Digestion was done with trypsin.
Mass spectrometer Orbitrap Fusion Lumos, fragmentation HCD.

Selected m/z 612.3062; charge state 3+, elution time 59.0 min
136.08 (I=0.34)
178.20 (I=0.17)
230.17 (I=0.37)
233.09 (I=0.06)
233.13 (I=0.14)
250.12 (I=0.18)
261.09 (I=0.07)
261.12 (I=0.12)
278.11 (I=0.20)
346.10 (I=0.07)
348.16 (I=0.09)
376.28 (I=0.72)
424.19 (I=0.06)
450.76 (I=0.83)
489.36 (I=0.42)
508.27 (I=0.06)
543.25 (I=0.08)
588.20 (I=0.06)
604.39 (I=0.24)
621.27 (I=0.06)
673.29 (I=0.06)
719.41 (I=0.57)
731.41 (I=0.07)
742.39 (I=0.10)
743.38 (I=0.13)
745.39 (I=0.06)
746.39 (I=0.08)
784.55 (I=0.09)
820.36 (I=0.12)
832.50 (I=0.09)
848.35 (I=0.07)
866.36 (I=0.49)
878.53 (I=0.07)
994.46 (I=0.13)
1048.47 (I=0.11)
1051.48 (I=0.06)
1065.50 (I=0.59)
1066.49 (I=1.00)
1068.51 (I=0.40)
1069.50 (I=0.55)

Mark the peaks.
m/z 376.28: y1 +K(+229.16)
m/z 489.36: y2 +L
m/z 604.39: y3 +D
m/z 719.41: y4 +D
m/z 832.50: y5 +I
m/z 278.11: b2 +NY
m/z 261.09: b2-NH3
m/z 250.12: a2
m/z 348.16: YSP internal
m/z 424.19: PYY internal
m/z 136.08: Y immonium
m/z 230.17: tag ion

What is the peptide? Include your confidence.
* NYSPYYNTIDDLK(+229.16) - 0.99

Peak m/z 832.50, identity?
m/z 832.50 = y5; the last 5 residues (IDDLK), charge 1+.

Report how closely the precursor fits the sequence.
Error in ppm: -1.1 (calculated m/z 612.3069).